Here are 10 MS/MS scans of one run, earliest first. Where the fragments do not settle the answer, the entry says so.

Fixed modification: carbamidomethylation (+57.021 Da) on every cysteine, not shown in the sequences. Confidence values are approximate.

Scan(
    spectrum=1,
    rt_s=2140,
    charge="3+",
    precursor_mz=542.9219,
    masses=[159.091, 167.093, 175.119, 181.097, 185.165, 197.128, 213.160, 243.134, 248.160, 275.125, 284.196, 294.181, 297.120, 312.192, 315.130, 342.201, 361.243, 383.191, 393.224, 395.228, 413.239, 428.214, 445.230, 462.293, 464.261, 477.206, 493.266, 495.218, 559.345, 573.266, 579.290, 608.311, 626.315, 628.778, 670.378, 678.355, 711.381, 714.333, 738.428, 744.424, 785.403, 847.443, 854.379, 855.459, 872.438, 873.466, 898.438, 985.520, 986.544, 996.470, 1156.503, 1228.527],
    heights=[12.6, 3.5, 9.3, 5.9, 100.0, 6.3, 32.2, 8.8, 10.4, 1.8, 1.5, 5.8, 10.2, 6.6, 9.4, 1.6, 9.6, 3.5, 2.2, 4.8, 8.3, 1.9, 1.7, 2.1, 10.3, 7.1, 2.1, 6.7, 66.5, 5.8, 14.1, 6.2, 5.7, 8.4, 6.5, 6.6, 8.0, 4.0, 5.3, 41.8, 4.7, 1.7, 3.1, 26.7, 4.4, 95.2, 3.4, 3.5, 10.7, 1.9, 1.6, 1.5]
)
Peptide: DDHHHLGHVDAAFR
P(correct): 90%
Precursor error: -0.5 ppm | Backbone bonds with an ion: 7 of 13 | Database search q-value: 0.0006 | Protein's organism: Salmo salar | Order taken from the database: D1-H5, G7-H8, A12-F13
Identified fragments: y1 = 175.119, y3 = 393.224, y8-NH3 2+ = 428.214, y4 = 464.261, y9 2+ = 493.266, y5 = 579.290, y6 = 678.355, y8 = 872.438, y9 = 985.520

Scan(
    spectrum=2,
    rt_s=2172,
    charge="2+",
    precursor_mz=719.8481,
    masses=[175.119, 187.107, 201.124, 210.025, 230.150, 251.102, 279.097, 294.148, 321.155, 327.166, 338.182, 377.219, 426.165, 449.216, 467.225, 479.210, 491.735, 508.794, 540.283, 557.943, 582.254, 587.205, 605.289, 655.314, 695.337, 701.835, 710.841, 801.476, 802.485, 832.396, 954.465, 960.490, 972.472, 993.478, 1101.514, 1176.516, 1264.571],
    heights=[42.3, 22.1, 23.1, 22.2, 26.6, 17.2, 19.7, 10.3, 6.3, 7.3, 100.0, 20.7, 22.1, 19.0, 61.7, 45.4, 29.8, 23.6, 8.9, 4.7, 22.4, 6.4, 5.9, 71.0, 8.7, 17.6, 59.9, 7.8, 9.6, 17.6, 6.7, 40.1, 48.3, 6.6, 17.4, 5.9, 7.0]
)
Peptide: EVLDKHIDEYR and a sodium ion in place of a proton (+21.982 Da), position not fixed by the fragments
P(correct): 90%
Protein's organism: Salmo salar
Identified fragments: y1 = 175.119, b2 = 251.102, y2-NH3 = 321.155, y2 = 338.182, y3-H2O = 449.216, y3 = 467.225, b4 = 479.210, y4 = 582.254, y5 = 695.337, precursor-H2O 2+ = 710.841, y6 = 832.396, b8-H2O = 954.465, y7 = 960.490, b8 = 972.472, b9 = 1101.514, b10 = 1264.571

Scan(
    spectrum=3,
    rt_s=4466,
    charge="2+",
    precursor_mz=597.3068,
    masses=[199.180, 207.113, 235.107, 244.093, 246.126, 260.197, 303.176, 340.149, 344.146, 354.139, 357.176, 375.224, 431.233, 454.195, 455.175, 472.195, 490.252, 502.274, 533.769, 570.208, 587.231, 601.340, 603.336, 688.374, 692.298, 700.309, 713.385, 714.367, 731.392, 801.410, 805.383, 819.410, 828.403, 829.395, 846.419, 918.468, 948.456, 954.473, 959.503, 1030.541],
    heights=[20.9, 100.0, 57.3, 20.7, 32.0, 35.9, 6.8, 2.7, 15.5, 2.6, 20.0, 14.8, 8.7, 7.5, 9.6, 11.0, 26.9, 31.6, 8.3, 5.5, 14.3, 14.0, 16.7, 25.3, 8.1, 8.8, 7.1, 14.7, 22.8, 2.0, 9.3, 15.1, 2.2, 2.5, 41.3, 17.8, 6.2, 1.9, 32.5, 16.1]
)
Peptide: YALN[Deamidated]QIDDIK
P(correct): 99%
Precursor error: +1.2 ppm | Backbone bonds with an ion: 8 of 9 | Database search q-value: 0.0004 | Protein's organism: Salmo salar | Order taken from the database: I9-K10
Identified fragments: a2 = 207.113, b2 = 235.107, N[Deamidated]Q internal = 244.093, y2 = 260.197, IDD internal = 344.146, LN[Deamidated]Q internal = 357.176, y3 = 375.224, y4 = 490.252, y5 = 603.336, y6-H2O = 713.385, y6-NH3 = 714.367, y6 = 731.392, y7-H2O = 828.403, y7-NH3 = 829.395, y7 = 846.419, y8 = 959.503, y9 = 1030.541

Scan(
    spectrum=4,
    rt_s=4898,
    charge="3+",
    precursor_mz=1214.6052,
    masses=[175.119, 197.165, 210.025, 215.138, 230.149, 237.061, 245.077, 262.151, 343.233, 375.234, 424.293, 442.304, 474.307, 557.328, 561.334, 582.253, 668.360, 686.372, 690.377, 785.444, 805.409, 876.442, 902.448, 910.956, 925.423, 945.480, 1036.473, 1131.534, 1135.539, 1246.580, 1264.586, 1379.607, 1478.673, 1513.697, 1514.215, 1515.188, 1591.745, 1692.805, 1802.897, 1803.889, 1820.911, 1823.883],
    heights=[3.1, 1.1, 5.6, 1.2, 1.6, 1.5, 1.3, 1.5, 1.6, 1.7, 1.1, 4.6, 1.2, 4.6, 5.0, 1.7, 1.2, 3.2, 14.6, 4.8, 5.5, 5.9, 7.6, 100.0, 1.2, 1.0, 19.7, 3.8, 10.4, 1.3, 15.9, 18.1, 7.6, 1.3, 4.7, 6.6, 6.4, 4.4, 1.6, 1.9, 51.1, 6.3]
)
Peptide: unassigned

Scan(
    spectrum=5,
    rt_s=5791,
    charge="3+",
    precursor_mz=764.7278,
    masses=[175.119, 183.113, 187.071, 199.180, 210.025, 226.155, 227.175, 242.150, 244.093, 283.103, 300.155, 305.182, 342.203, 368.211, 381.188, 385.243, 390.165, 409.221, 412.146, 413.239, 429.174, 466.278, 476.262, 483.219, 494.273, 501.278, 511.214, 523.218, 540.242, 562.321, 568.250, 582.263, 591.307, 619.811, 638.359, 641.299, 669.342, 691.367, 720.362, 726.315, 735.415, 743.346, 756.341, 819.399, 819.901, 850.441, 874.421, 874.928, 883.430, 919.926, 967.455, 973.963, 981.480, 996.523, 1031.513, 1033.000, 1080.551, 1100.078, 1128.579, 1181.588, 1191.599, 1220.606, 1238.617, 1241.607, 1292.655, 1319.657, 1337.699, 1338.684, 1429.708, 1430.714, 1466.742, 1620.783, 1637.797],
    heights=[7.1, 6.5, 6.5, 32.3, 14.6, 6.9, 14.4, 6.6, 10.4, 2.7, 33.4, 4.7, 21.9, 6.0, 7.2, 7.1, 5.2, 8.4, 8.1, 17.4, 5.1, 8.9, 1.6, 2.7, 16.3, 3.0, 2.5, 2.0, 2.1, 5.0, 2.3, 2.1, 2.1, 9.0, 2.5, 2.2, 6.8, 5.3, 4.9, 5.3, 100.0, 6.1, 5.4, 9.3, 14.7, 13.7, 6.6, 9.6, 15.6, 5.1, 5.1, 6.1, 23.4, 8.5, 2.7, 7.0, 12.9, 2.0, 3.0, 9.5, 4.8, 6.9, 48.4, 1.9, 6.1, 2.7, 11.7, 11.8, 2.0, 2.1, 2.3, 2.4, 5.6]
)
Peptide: ILDALQGNEVGTVMDPTKFSR with an M+1 precursor
P(correct): 99%
Backbone bonds with an ion: 16 of 20 | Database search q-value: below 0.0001 | Order taken from the database: G7-N8, T17-K18, F19-S20
Identified fragments: y1 = 175.119, DA internal = 187.071, a2 = 199.180, b2 = 227.175, LQ internal = 242.150, NE internal = 244.093, LDA internal = 300.155, b3 = 342.203, y6 2+ = 368.211, a4 = 385.243, y3 = 409.221, b4 = 413.239, QGNE internal = 429.174, y10 2+ = 591.307, y11 2+ = 619.811, y5 = 638.359, y12 2+ = 669.342, y6 = 735.415, y15 2+ = 819.399, y15 2+ M+1 = 819.901, y7 = 850.441, y16-H2O 2+ = 874.421, y16-H2O 2+ M+1 = 874.928, y16 2+ = 883.430, y8 = 981.480, y19 2+ = 1033.000, y9 = 1080.551, y10 = 1181.588, y11-H2O = 1220.606, y11 = 1238.617, y12 = 1337.699, y13 = 1466.742, y15-NH3 = 1620.783, y15 = 1637.797

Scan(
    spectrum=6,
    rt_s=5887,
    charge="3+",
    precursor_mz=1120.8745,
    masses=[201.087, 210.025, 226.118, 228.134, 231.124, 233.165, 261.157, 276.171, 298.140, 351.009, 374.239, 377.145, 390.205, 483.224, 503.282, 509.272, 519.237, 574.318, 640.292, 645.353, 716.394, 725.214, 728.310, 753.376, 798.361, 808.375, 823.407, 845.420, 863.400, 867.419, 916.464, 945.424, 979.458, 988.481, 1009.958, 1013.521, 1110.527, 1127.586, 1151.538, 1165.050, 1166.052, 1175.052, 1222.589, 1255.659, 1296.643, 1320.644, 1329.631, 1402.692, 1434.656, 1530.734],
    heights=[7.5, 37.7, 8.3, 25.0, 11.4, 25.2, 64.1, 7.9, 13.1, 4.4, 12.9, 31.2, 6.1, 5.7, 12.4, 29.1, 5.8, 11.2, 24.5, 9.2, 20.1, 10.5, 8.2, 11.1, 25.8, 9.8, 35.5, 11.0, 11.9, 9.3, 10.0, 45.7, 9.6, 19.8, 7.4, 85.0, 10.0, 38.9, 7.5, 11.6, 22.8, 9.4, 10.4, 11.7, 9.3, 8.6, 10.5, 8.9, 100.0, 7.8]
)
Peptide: FLEDAKHFYASEGFTVDFKNPAEAAAEINK with an M+1 precursor
P(correct): 85%
Alternatives: FLEDAKHFYASEGFTVDFKN[Deamidated]PAEAAAEINK, 15%
Backbone bonds with an ion: 16 of 29 | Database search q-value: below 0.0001 | Protein's organism: Salmo salar | Order taken from the database: F1-L2, D4-F8, S11-D17, I28-K30
Identified fragments, taking the likeliest candidate: AE internal = 201.087, IN internal = 228.134, a2 = 233.165, b2 = 261.157, FK internal = 276.171, PAE internal = 298.140, y3 = 374.239, b3 = 390.205, y4 = 503.282, y5 = 574.318, y6 = 645.353, y7 = 716.394, b7-H2O = 823.407, y8 = 845.420, b15-H2O 2+ = 863.400, y9 = 916.464, b17 2+ = 979.458, b8 = 988.481, y10 = 1013.521, y11-NH3 = 1110.527, y11 = 1127.586, b9 = 1151.538, b20-H2O 2+ = 1165.050, b10 = 1222.589, y12 = 1255.659

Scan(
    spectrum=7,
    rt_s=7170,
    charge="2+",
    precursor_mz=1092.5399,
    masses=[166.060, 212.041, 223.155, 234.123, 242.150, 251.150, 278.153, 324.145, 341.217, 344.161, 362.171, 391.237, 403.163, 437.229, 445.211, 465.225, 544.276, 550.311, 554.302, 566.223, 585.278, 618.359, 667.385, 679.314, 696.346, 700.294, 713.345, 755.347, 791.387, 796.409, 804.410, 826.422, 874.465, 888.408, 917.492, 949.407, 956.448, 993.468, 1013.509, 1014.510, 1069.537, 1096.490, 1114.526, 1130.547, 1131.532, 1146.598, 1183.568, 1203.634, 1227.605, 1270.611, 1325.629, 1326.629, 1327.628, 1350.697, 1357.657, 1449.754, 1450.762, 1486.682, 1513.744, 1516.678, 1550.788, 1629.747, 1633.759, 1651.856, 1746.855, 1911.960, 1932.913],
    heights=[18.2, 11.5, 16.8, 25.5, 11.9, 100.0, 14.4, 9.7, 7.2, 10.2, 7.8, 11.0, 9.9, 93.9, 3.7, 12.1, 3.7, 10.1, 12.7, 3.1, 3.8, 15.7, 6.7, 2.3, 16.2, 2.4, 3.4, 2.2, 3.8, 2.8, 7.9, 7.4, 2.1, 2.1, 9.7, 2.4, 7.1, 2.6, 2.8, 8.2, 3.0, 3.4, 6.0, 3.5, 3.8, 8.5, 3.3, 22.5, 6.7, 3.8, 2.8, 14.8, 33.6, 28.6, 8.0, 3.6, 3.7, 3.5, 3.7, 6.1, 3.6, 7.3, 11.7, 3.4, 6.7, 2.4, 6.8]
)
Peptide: LHWLFESSNICELYLMK with an M+1 precursor
P(correct): 99%
Backbone bonds with an ion: 13 of 16 | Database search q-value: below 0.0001 | Protein's organism: Salmo salar | Order taken from the database: L1-H2, C11-E12, M16-K17
Identified fragments: a2 = 223.155, b2 = 251.150, y2 = 278.153, HW internal = 324.145, y3 = 391.237, ICE internal = 403.163, b3 = 437.229, b4 = 550.311, y4 = 554.302, CELY internal = 566.223, y5 = 667.385, b6 = 826.422, b14-NH3 2+ = 888.408, y7 = 956.448, y8 = 1069.537, b9 = 1114.526, y9 = 1183.568, b10 = 1227.605, y10 = 1270.611, y11 = 1357.657, y12 = 1486.682, b12 = 1516.678, b13 = 1629.747, y13 = 1633.759, y14 = 1746.855, y15 = 1932.913

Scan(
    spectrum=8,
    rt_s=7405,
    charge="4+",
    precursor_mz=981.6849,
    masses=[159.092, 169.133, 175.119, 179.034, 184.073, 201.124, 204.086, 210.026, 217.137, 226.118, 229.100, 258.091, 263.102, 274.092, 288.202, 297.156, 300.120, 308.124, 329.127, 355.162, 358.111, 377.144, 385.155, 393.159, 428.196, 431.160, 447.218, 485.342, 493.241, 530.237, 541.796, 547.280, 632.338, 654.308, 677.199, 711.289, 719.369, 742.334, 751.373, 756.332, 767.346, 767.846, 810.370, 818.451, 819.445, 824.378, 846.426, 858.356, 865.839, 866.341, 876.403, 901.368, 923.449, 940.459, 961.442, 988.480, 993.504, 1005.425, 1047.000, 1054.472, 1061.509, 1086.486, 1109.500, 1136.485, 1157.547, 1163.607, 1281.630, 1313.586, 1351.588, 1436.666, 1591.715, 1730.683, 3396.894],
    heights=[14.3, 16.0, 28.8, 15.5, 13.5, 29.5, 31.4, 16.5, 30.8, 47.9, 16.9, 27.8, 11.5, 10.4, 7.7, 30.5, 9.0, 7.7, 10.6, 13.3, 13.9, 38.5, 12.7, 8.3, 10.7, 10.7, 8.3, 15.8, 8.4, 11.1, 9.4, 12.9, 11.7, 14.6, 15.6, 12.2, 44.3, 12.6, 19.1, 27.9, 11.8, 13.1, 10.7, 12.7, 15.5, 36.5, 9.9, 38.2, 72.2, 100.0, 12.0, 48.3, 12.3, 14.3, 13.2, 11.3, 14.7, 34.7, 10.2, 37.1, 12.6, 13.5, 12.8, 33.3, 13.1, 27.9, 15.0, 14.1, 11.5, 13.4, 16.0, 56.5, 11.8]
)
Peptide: MPQASFQ[Deamidated]EMGGMVDKIVATVAPCCSGDMVTCMKER with an M+1 precursor
P(correct): 80%
Alternatives: MPQASFQEMGGMVDKIVATVAPCCSGDMVTCMKER with an M+2 precursor, 5%
Protein's organism: Salmo salar
Identified fragments, taking the likeliest candidate: y1 = 175.119, b2 = 229.100, PQA internal = 297.156, APC internal = 329.127, b4 = 428.196, PCCSGD internal = 677.199, y6 = 824.378, y14 2+ = 865.839, y14 2+ M+1 = 866.341, b16 2+ = 876.403, y15 2+ = 901.368, y7 = 923.449, b18 2+ = 961.442, y8 = 1054.472, b20 2+ = 1061.509, y19 2+ = 1086.486, y11 = 1313.586, y26 2+ = 1436.666, b30-H2O 2+ = 1591.715, y14 = 1730.683

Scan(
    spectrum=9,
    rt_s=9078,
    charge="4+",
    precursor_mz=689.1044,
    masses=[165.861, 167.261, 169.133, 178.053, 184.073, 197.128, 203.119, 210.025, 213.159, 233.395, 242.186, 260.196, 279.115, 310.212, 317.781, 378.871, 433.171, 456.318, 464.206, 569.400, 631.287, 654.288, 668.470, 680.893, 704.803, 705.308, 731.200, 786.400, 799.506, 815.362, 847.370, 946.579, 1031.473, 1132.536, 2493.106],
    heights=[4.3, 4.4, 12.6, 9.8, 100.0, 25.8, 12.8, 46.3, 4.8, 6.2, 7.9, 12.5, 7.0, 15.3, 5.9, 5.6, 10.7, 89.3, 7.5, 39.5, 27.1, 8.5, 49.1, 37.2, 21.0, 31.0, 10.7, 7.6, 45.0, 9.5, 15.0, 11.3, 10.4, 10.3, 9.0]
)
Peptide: TPEDIRDGFTEM[Oxidation]LGDLFMVLPVIK with an M+1 precursor
P(correct): 90%
Backbone bonds with an ion: 10 of 23 | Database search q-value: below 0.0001 | Order taken from the database: T1-F9, T10-E11, L13-D15, P21-V22, I23-K24
Identified fragments: PV-CO internal = 169.133, PV internal = 197.128, VL internal = 213.159, y2-H2O = 242.186, y2 = 260.196, FM internal = 279.115, VLP internal = 310.212, M[Oxidation]LGD internal = 433.171, y4 = 456.318, y5 = 569.400, b11 2+ = 631.287, y6 = 668.470, b12 2+ = 704.803, b12 2+ M+1 = 705.308, y7 = 799.506, b15 2+ = 847.370, y8 = 946.579, b9 = 1031.473

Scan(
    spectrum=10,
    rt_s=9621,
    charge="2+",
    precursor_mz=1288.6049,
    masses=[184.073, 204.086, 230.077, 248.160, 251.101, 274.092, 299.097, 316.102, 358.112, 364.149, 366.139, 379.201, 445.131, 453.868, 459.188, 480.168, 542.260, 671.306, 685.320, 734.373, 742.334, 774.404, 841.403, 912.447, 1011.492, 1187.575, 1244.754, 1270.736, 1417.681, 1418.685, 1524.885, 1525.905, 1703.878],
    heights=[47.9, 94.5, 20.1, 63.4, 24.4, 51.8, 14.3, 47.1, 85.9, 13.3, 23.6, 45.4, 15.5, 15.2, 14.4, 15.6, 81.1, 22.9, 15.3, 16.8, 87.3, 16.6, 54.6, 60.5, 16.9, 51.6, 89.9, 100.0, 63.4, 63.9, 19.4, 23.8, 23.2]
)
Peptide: GGDYSYTQATIMVFQAVAEYMTK with an M+2 precursor
P(correct): 98%
Backbone bonds with an ion: 11 of 22 | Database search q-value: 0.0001 | Protein's organism: Salmo salar | Order taken from the database: G1-D3, Y4-S5, Y6-I11, M12-V13, F14-Q15, T22-K23
Identified fragments: b3 = 230.077, y2 = 248.160, YS internal = 251.101, AEY internal = 364.149, y3 = 379.201, b5 = 480.168, y4 = 542.260, y5 = 671.306, y6 = 742.334, y7 = 841.403, y8 = 912.447, y10 = 1187.575, y12 = 1417.681, y12 M+1 = 1418.685

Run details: The sample derives from Salmo salar. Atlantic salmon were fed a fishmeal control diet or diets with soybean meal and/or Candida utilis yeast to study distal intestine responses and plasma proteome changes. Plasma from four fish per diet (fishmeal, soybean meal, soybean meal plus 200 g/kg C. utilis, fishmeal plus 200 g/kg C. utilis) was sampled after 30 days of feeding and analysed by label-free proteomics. Experimental condition: material: blood plasma. enzyme=trypsin. Instrument of acquisition: Q Exactive.